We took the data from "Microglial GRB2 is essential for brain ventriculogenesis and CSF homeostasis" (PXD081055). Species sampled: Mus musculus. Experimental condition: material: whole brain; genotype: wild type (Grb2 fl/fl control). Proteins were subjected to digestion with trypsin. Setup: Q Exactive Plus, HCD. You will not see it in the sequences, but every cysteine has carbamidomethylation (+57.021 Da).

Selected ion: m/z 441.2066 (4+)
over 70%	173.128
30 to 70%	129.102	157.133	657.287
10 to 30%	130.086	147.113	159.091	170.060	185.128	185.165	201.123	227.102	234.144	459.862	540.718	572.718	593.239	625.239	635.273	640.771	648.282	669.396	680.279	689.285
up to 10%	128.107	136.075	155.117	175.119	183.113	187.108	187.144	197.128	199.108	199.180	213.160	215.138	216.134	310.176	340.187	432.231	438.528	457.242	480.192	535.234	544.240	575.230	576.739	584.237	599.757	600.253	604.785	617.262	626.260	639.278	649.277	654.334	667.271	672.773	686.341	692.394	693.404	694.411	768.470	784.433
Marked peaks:
y1	147.113
y2	234.144
y11++	689.285
b2	185.128
y1-H2O	129.102
y1-NH3	130.086
y2-H2O	216.134
y11-CH4SO++	657.287
y11-H2O++	680.279
a2	157.133
Suggested sequence: ALTVPELTQQM[+15.9949]FDSK plus a calcium ion in place of two protons (+37.947 Da), site not determined - 40%
Neutral mass: 1760.797 Da